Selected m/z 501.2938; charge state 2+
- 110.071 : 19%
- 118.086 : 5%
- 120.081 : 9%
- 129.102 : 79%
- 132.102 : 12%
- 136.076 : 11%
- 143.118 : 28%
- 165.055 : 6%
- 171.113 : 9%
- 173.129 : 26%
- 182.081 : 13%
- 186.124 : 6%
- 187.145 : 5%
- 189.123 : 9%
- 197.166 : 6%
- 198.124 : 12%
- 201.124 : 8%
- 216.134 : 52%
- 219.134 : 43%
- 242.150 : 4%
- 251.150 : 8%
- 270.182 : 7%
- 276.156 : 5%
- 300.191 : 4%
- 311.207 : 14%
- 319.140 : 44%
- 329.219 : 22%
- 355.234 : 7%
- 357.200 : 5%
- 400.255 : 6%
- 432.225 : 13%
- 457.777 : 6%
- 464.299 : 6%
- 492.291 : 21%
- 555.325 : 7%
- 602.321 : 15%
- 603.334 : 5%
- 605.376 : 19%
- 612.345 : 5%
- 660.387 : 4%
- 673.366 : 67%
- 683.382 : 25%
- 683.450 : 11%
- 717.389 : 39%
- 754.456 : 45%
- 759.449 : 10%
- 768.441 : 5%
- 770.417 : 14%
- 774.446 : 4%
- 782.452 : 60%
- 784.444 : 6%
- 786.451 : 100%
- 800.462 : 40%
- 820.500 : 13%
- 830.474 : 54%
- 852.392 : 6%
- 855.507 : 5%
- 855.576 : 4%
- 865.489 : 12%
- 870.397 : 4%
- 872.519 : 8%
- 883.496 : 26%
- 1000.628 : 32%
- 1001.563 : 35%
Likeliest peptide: SKIAGILHY
ID confidence: 0.99
Mass error: +2.5 ppm
Bond coverage: 7 of 8
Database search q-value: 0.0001
Species: Homo sapiens
Stretches of unproven order: G5-I6
Assigned peaks:
110.071  Imm-H
136.076  Imm-Y
182.081  y1
198.124  b2-H2O
216.134  b2
242.150  int(IAG)
311.207  b3-H2O
319.140  y2
329.219  b3
355.234  int(IAGI)
400.255  b4
432.225  y3
457.777  y8^2
492.291  prec-H2O^2
673.366  y6
683.450  b7
786.451  y7
820.500  b8

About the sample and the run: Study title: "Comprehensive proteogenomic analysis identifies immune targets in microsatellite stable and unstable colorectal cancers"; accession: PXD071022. The sample material stems from Homo sapiens. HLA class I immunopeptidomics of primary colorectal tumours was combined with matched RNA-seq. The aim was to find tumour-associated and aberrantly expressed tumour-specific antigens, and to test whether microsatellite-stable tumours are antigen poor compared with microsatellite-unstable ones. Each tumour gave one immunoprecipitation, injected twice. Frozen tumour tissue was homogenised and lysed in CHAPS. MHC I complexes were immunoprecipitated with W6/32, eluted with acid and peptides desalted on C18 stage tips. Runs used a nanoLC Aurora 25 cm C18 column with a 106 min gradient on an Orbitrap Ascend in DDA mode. Sample details: material: primary tumor tissue (colon); clinical group: colorectal adenocarcinoma; extract: HLA class I peptides (W6/32 immunoprecipitation). The peptides went into the measurement without being digested by a protease. What were the spectra measured on? Orbitrap Ascend.